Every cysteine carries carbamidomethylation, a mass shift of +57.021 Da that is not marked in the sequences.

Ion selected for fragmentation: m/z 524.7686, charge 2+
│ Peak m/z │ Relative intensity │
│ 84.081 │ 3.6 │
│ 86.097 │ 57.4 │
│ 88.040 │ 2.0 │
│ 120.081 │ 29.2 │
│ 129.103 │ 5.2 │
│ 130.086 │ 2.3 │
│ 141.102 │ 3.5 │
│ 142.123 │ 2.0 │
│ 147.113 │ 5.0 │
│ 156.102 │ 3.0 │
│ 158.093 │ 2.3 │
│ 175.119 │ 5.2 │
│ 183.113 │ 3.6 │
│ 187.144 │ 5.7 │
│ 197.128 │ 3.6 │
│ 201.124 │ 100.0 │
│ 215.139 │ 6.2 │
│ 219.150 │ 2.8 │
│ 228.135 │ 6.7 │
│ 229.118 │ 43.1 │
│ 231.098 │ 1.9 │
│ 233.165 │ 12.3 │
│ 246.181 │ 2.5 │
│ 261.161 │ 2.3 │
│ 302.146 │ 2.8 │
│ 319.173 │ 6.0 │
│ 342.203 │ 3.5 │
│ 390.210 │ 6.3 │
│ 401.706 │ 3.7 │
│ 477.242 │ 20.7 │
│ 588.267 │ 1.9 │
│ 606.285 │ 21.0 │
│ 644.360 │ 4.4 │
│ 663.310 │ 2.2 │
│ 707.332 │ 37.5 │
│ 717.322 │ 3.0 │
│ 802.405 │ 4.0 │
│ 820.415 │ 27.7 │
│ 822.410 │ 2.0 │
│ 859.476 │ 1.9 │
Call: DILTESAGSR
Posterior probability: 99%
Formula: C42H73N13O18
Precursor mass error: +2.9 ppm
Explained intensity: 78%
Bond coverage: 7 of 9
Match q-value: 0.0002
Neutral mass: 1047.523 Da
Residues whose order the peaks leave open: D1-I2, G8-S9
Fragment assignments:
ion	m/z
a2	201.124
imm(L/I)	86.097
b2	229.118
y7	707.332
y8	820.415
y6	606.285
y5	477.242
y4	390.210
int(LT)	215.139
y3	319.173
int(LT-CO)	187.144
y1	175.119
y8-H2O	802.405
y8-H2O 2+	401.706
int(LT-H2O)	197.128
b3	342.203
y3-NH3	302.146
y1-NH3	158.093
a1	88.040
int(TE)	231.098

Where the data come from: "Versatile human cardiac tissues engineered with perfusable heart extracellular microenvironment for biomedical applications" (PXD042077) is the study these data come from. The biological source of the sample is Sus scrofa domesticus. Decellularized porcine heart extracellular matrix (HEM) hydrogel, used as a scaffold for engineered human cardiac tissues, was profiled by bottom-up proteomics. The design tests reproducibility across production batches from one donor (A#1–A#3) and across different donor hearts (A, B, C). Sample conditions: material: decellularized heart extracellular matrix hydrogel. enzyme=trypsin. Acquired on Q Exactive HF with HCD.